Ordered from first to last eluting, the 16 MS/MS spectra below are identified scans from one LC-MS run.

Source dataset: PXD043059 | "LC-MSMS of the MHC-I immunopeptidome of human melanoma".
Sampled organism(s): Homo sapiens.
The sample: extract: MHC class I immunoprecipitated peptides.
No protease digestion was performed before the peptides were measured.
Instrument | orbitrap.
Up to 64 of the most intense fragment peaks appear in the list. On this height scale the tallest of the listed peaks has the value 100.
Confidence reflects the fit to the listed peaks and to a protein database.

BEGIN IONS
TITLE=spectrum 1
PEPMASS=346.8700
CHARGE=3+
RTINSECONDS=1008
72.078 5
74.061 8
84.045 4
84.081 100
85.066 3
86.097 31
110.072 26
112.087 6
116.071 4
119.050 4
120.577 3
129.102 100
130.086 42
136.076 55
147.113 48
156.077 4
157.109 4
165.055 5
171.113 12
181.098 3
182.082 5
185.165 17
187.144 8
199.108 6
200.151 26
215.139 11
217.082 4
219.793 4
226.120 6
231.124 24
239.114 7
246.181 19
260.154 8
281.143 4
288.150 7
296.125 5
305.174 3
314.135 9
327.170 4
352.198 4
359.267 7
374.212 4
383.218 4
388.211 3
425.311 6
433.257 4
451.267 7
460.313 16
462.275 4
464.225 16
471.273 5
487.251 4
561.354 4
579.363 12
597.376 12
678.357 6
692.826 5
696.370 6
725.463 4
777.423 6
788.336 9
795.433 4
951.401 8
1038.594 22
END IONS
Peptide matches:
- PTDKHTLVK, 0.99
Modifications: none; Error: +1.2 ppm; Bond coverage: 8 of 8
Annotation: 74.06 is y1++; 84.08 is imm. K-NH3; 86.10 is imm. L/I; 110.07 is imm. H; 129.10 is y1-H2O+; 130.09 is y1-NH3+; 147.11 is y1+; 171.11 is a2+; 181.10 is b2-H2O+; 199.11 is b2+; 246.18 is y2+; 281.14 is b5-H2O++; 296.13 is b3-H2O+; 314.14 is b3+; 352.20 is int(HTL); 359.27 is y3+; 388.21 is b7-H2O++; 451.27 is int(HTLV); 460.31 is y4+; 462.28 is y8-H2O++; 471.27 is y8++; 579.36 is y5-H2O+; 597.38 is y5+; 725.46 is y6+; 1038.59 is precursor+

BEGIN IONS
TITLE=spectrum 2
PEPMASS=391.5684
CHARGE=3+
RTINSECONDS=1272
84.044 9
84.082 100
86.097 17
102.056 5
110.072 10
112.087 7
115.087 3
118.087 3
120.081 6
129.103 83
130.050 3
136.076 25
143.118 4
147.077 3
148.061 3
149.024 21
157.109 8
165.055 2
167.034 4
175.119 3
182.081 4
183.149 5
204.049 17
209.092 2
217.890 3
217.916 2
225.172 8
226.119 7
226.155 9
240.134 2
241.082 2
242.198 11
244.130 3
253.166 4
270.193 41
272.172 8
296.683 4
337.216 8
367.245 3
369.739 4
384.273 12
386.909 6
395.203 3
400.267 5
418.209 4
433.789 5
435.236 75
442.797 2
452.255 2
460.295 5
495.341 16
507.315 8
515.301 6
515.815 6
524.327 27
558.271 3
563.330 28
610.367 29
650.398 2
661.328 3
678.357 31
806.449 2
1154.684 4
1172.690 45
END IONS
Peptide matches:
- RLPKDKPRY, 0.99
Modifications: none; Error: +0.7 ppm; Bond coverage: 6 of 8; Protein's organism: Homo sapiens
Annotation: 84.08 is imm. K-NH3; 86.10 is imm. L/I; 112.09 is imm. R-NH3; 136.08 is imm. Y; 175.12 is b3-H2O++; 182.08 is y1+; 242.20 is a2+; 253.17 is b2-NH3+; 270.19 is b2+; 296.68 is b5-H2O++; 367.25 is b3+; 369.74 is b6++; 418.21 is y3-NH3+; 435.24 is y3+; 452.26 is y7++; 495.34 is b4+; 563.33 is y4+; 610.37 is b5+; 661.33 is y5-NH3+; 678.36 is y5+; 806.45 is y6+; 1172.69 is precursor+

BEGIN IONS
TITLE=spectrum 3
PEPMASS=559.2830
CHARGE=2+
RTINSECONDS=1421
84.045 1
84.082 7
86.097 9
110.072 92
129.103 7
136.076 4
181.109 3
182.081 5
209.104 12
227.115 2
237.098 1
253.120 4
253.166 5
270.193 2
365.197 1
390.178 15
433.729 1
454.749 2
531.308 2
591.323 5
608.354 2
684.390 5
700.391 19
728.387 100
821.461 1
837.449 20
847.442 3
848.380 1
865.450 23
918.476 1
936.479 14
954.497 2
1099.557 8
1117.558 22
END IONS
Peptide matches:
- IRYTGHHAY, 0.99
Modifications: none; Error: +4.4 ppm; Bond coverage: 5 of 8; Protein's organism: Homo sapiens
Annotation: 86.10 is imm. L/I; 110.07 is imm. H; 136.08 is imm. Y; 181.11 is int(HA-CO); 182.08 is y1+; 209.10 is int(HA); 253.12 is y2+; 253.17 is b2-NH3+; 270.19 is b2+; 390.18 is y3+; 591.32 is b5+; 700.39 is a6+; 728.39 is b6+; 837.45 is a7+; 847.44 is b7-H2O+; 848.38 is y7+; 865.45 is b7+; 918.48 is b8-H2O+; 936.48 is b8+; 1117.56 is precursor+

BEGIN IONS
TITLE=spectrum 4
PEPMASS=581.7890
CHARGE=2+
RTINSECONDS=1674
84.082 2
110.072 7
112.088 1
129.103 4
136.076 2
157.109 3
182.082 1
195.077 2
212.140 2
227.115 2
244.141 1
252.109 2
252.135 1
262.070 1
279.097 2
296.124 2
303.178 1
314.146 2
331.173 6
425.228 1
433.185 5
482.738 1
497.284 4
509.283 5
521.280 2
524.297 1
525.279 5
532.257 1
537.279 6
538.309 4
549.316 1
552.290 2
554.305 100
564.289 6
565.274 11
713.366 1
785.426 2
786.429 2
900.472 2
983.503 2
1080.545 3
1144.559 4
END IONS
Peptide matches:
- QM[Oxidation]KNIVHNY, 0.90
Modifications: oxidation on M2; Error: +2.9 ppm; Bond coverage: 4 of 8; Protein's organism: Homo sapiens
Annotation: 84.08 is imm. K-NH3; 110.07 is imm. H; 136.08 is imm. Y; 182.08 is y1+; 279.10 is y2-NH3+; 296.12 is y2+; 425.23 is b7-H2O++; 433.19 is y3+; 482.74 is b8-NH3++; 532.26 is y4+; 713.37 is b6-NH3+

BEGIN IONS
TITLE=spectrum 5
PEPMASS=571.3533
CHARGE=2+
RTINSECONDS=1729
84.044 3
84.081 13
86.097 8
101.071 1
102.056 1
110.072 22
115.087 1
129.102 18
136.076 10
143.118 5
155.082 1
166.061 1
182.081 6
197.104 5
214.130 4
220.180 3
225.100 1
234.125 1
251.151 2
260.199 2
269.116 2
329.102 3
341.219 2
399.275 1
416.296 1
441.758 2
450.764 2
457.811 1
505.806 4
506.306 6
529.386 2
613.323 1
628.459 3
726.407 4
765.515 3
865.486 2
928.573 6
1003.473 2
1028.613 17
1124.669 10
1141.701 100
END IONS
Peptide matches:
- GRYHVIRKL, 0.99
Modifications: none; Error: +3.5 ppm; Bond coverage: 7 of 8
Annotation: 84.08 is imm. K-NH3; 86.10 is imm. L/I; 110.07 is imm. H; 136.08 is imm. Y; 197.10 is b2-NH3+; 214.13 is b2+; 260.20 is y2+; 399.28 is y3-NH3+; 416.30 is y3+; 441.76 is b7++; 505.81 is b8++; 529.39 is y4+; 613.32 is b5+; 628.46 is y5+; 726.41 is b6+; 765.52 is y6+; 865.49 is b7-NH3+; 928.57 is y7+; 1141.70 is precursor+

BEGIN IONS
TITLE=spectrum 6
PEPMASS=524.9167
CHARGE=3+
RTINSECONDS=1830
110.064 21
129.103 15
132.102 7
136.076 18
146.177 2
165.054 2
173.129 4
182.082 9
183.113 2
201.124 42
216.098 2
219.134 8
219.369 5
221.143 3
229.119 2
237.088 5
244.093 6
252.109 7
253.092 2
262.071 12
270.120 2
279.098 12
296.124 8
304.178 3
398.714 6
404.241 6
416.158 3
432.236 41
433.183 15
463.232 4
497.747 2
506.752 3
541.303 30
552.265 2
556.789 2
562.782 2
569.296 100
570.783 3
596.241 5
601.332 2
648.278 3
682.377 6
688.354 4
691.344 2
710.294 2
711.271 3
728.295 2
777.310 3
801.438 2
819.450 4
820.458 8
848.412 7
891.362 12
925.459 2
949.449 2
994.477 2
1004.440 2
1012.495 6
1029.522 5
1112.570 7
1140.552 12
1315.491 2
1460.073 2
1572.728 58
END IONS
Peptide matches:
- RFQHLNESQHNY, 0.99
Modifications: none; Error: +3.4 ppm; Bond coverage: 10 of 11; Protein's organism: Homo sapiens
Annotation: 136.08 is imm. Y; 182.08 is y1+; 216.10 is int(SQ); 244.09 is int(NE); 252.11 is int(HN); 279.10 is y2-NH3+; 296.12 is y2+; 304.18 is b2+; 398.71 is b6++; 404.24 is a3+; 416.16 is y3-NH3+; 432.24 is b3+; 433.18 is y3+; 463.23 is b7++; 497.75 is b8-H2O++; 506.75 is b8++; 541.30 is a4+; 552.27 is b4-NH3+; 569.30 is b4+; 570.78 is b9++; 648.28 is y5+; 682.38 is b5+; 777.31 is y6+; 891.36 is y7+; 925.46 is b7+; 994.48 is b8-H2O+; 1004.44 is y8+; 1012.50 is b8+; 1140.55 is b9+; 1572.73 is precursor+

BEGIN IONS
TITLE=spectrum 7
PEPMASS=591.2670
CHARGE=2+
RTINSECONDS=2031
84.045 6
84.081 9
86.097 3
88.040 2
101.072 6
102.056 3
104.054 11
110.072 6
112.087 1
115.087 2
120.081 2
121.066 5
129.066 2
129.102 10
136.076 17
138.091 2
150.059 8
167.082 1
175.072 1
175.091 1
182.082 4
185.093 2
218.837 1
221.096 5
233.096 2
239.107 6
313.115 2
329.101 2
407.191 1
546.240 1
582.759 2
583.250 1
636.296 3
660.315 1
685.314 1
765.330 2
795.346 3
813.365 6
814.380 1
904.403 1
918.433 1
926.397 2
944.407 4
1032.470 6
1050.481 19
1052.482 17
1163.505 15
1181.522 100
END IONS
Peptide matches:
- EMRERQMAM, 0.99
Modifications: none; Error: +3.7 ppm; Bond coverage: 4 of 8; Protein's organism: Homo sapiens
Annotation: 84.05 is imm. E-H2O; 101.07 is imm. Q; 102.06 is a1+; 104.05 is imm. M; 112.09 is imm. R-NH3; 150.06 is y1+; 221.10 is y2+; 233.10 is a2+; 407.19 is b6-NH3++; 546.24 is b4+; 636.30 is y5+; 685.31 is b5-NH3+; 813.37 is b6-NH3+; 944.41 is b7-NH3+; 1032.47 is b8+; 1052.48 is y8+; 1181.52 is precursor+

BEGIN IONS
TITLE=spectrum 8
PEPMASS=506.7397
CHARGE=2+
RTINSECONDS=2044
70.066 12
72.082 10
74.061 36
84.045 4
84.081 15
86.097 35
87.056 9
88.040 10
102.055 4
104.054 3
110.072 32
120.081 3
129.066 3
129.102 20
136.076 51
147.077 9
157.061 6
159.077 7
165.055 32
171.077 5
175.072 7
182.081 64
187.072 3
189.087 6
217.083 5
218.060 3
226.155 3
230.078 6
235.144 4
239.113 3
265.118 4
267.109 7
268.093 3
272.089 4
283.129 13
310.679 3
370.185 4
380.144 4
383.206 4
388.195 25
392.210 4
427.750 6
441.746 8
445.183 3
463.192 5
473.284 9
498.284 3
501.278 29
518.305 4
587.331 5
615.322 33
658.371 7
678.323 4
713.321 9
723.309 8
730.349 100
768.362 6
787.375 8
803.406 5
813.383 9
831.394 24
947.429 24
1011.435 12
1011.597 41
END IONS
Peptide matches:
- RGSSLNDTY, 0.99
Modifications: none; Error: +2.7 ppm; Bond coverage: 5 of 8; Protein's organism: Homo sapiens
Annotation: 74.06 is imm. T; 86.10 is imm. L/I; 87.06 is imm. N; 88.04 is imm. D; 136.08 is imm. Y; 147.08 is int(SS-CO); 157.06 is int(SS-H2O); 175.07 is int(SS); 182.08 is y1+; 189.09 is int(DT-CO); 217.08 is int(DT); 230.08 is int(ND); 265.12 is y2-H2O+; 283.13 is y2+; 370.19 is b4-H2O+; 380.14 is y3-H2O+; 388.20 is b4+; 473.28 is a5+; 501.28 is b5+; 587.33 is a6+; 615.32 is b6+; 713.32 is b7-NH3+; 730.35 is b7+; 803.41 is a8+; 813.38 is b8-H2O+; 831.39 is b8+

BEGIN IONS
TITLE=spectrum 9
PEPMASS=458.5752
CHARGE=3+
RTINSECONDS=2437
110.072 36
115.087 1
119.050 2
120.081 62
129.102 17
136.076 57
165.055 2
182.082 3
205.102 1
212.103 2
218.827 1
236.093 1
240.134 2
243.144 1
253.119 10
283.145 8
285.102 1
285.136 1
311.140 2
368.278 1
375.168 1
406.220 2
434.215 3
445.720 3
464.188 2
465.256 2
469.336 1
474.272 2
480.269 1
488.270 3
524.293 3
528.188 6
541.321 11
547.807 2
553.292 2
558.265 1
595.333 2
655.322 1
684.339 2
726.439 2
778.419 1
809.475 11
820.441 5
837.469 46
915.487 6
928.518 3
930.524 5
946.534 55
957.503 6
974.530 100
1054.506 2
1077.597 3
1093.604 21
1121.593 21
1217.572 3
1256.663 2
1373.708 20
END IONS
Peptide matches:
- RLRDAPQHFYA, 0.90
Modifications: none; Error: +2.7 ppm; Bond coverage: 4 of 10; Protein's organism: Homo sapiens
Annotation: 110.07 is imm. H; 120.08 is imm. F; 136.08 is imm. Y; 253.12 is y2+; 283.15 is int(FY-CO); 285.14 is int(HF); 311.14 is int(FY); 434.22 is int(APQH); 524.29 is b4-NH3+; 541.32 is b4+; 595.33 is b5-NH3+; 809.48 is a7+; 820.44 is b7-NH3+; 837.47 is b7+; 946.53 is a8+; 957.50 is b8-NH3+; 974.53 is b8+; 1093.60 is a9+; 1121.59 is b9+; 1373.71 is precursor+

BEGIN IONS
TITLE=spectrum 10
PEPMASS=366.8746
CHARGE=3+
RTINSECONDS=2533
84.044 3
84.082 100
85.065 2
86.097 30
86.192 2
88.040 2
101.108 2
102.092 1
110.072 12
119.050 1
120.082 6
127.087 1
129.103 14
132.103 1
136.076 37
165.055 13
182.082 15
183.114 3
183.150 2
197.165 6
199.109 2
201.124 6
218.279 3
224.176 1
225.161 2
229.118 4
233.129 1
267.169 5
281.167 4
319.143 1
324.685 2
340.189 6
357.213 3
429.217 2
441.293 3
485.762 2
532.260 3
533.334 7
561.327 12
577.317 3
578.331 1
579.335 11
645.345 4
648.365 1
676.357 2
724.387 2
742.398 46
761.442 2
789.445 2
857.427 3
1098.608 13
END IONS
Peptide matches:
- KLDPLRGHY, 0.99
Modifications: none; Error: +3.4 ppm; Bond coverage: 7 of 8; Protein's organism: Homo sapiens
Annotation: 84.08 is imm. K-NH3; 86.10 is imm. L/I; 88.04 is imm. D; 101.11 is a1+; 110.07 is imm. H; 136.08 is imm. Y; 182.08 is y1+; 201.12 is int(LD-CO); 224.18 is b2-H2O+; 225.16 is b2-NH3+; 229.12 is int(LD); 319.14 is y2+; 340.19 is b3-NH3+; 357.21 is b3+; 429.22 is y7++; 485.76 is y8++; 532.26 is y4+; 561.33 is int(PLRGH); 645.35 is y5+; 742.40 is y6+; 857.43 is y7+; 1098.61 is precursor+

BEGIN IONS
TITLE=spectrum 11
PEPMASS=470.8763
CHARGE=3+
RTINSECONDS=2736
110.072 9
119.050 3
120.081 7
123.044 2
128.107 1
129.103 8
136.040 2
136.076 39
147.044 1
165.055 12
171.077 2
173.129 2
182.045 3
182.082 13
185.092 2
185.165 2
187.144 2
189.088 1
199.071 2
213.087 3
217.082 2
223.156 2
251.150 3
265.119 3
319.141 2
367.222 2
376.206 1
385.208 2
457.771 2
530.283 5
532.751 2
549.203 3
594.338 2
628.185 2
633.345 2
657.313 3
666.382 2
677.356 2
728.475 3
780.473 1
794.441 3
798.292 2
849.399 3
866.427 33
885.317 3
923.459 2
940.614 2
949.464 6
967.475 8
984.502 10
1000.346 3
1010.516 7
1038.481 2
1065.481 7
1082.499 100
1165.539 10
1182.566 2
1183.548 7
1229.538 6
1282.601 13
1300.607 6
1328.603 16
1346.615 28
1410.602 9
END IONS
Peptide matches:
- RARYFGDTDM[Oxidation]Y, 0.99
Modifications: oxidation on M10; Error: +2.6 ppm; Bond coverage: 5 of 10; Protein's organism: Homo sapiens
Annotation: 120.08 is imm. F; 136.08 is imm. Y; 182.08 is y1+; 189.09 is int(DT-CO); 199.07 is int(DT-H2O); 217.08 is int(DT); 265.12 is y2-CH4SO+; 367.22 is b3-NH3+; 376.21 is b6++; 530.28 is b4-NH3+; 532.75 is b9-H2O++; 677.36 is b5-NH3+; 849.40 is b7-NH3+; 866.43 is b7+; 949.46 is b8-H2O+; 967.48 is b8+; 1065.48 is b9-NH3+; 1082.50 is b9+; 1165.54 is b10-CH4SO+; 1229.54 is b10+

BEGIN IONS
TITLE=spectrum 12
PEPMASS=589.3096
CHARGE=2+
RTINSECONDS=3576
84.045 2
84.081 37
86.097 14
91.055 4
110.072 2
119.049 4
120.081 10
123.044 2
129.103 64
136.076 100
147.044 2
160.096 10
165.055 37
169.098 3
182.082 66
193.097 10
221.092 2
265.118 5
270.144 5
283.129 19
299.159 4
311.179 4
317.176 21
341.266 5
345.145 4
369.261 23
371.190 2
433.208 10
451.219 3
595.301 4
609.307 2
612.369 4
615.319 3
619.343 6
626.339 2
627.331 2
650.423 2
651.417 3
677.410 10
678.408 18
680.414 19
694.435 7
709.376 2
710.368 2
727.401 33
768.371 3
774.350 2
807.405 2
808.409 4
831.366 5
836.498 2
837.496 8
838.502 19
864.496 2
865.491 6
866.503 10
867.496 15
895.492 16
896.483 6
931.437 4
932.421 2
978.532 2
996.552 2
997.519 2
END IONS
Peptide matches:
- KLQELDPATY, 0.90
Modifications: none; Error: +1.7 ppm; Bond coverage: 4 of 9; Protein's organism: Homo sapiens
Annotation: 84.05 is imm. E-H2O; 84.08 is imm. K-NH3; 86.10 is imm. L/I; 136.08 is imm. Y; 182.08 is y1+; 265.12 is y2-H2O+; 270.14 is int(PAT); 283.13 is y2+; 371.19 is int(LQE); 433.21 is y4-H2O+; 451.22 is y4+; 612.37 is b5+; 710.37 is b6-NH3+; 727.40 is b6+; 867.50 is a8+; 895.49 is b8+; 978.53 is b9-H2O+

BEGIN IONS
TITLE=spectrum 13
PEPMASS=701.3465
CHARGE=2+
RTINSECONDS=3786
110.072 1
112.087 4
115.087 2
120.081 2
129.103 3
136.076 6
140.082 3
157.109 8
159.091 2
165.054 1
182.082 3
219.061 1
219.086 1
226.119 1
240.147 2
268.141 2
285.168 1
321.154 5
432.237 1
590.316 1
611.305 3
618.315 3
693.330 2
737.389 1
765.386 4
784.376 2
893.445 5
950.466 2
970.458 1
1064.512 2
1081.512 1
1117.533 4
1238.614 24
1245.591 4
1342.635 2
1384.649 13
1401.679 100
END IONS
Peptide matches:
- RQFWFQGNRY, 0.99
Modifications: none; Error: +3.3 ppm; Bond coverage: 9 of 9; Protein's organism: Homo sapiens
Annotation: 112.09 is imm. R-NH3; 120.08 is imm. F; 136.08 is imm. Y; 159.09 is imm. W; 182.08 is y1+; 268.14 is b2-NH3+; 285.17 is b2+; 321.15 is y2-NH3+; 432.24 is b3+; 618.32 is b4+; 737.39 is a5+; 765.39 is b5+; 784.38 is y6+; 893.45 is b6+; 950.47 is b7+; 970.46 is y7+; 1064.51 is b8+; 1117.53 is y8+; 1245.59 is y9+; 1401.68 is precursor+

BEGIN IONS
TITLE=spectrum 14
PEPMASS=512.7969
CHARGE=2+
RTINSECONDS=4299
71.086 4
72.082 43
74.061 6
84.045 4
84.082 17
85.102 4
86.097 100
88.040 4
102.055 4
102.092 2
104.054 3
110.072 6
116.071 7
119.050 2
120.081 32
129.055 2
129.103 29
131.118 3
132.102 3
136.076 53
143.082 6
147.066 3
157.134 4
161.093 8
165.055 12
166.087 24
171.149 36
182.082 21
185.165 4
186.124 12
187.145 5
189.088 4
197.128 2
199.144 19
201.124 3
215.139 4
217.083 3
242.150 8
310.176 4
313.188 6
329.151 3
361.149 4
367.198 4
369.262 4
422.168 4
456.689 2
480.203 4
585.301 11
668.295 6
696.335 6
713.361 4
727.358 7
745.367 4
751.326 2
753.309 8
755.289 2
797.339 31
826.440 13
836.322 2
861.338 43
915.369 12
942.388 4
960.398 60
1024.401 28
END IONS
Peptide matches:
- VVLQAFGKY, 0.99
Modifications: none; Error: +3.8 ppm; Bond coverage: 6 of 8; Protein's organism: Homo sapiens
Annotation: 72.08 is imm. V; 84.05 is imm. Q-NH3; 84.08 is imm. K-NH3; 86.10 is imm. L/I; 120.08 is imm. F; 136.08 is imm. Y; 171.15 is a2+; 182.08 is y1+; 186.12 is int(GK); 199.14 is b2+; 242.15 is int(LQ); 310.18 is y2+; 313.19 is int(LQA); 367.20 is y3+; 585.30 is y5+; 696.34 is y6-NH3+; 713.36 is y6+; 826.44 is y7+

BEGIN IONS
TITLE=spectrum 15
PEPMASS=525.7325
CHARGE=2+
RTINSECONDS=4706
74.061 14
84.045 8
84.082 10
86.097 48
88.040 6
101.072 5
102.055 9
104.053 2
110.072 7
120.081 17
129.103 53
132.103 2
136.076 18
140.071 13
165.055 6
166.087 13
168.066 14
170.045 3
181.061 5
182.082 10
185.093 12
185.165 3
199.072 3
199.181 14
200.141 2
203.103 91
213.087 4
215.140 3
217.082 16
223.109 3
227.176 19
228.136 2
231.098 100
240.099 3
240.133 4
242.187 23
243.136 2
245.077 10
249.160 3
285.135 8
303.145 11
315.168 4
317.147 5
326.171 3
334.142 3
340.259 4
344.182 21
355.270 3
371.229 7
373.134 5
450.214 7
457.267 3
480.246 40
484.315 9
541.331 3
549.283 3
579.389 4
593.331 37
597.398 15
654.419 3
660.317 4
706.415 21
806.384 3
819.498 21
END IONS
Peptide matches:
- DEEQVFHF, 0.90
Modifications: none; Error: +4.8 ppm; Bond coverage: 5 of 7; Protein's organism: Homo sapiens
Annotation: 84.05 is imm. E-H2O; 88.04 is a1+; 101.07 is imm. Q; 102.06 is imm. E; 110.07 is imm. H; 120.08 is imm. F; 166.09 is y1+; 217.08 is a2+; 245.08 is b2+; 285.14 is y2-H2O+; 303.15 is y2+; 450.21 is y3+; 549.28 is y4+; 660.32 is y5-NH3+; 806.38 is y6+
Probably co-isolated: TELLLKEGF, charge 2, m/z 525.30; its peaks: 223.11 is y2+; 231.10 is b2+; 344.18 is b3+; 457.27 is b4+; 480.25 is y4+; 593.33 is y5+; 706.42 is y6+; 819.50 is y7+

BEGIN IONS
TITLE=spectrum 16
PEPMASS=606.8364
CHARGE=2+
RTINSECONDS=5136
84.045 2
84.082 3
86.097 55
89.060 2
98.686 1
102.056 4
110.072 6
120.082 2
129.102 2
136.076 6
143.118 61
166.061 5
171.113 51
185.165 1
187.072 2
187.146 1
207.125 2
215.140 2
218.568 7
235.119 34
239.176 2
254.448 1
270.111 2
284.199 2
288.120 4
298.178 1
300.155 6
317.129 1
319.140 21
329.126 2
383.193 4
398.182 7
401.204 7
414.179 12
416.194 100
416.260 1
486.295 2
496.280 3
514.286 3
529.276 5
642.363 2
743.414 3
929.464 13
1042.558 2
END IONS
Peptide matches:
- AVLGETLIPHY, 0.99
Modifications: none; Error: +2.7 ppm; Bond coverage: 7 of 10; Protein's organism: Homo sapiens
Annotation: 84.05 is imm. E-H2O; 86.10 is imm. L/I; 102.06 is imm. E; 110.07 is imm. H; 136.08 is imm. Y; 143.12 is a2+; 171.11 is b2+; 187.07 is int(GE); 187.15 is int(TL-CO); 207.13 is int(PH-CO); 215.14 is int(TL); 235.12 is int(PH); 270.11 is int(GET-H2O); 284.20 is b3+; 288.12 is int(GET); 300.16 is int(LGE); 319.14 is y2+; 398.18 is y3-H2O+; 401.20 is int(LGET); 416.19 is y3+; 529.28 is y4+; 642.36 is y5+; 743.41 is y6+; 929.46 is y8+; 1042.56 is y9+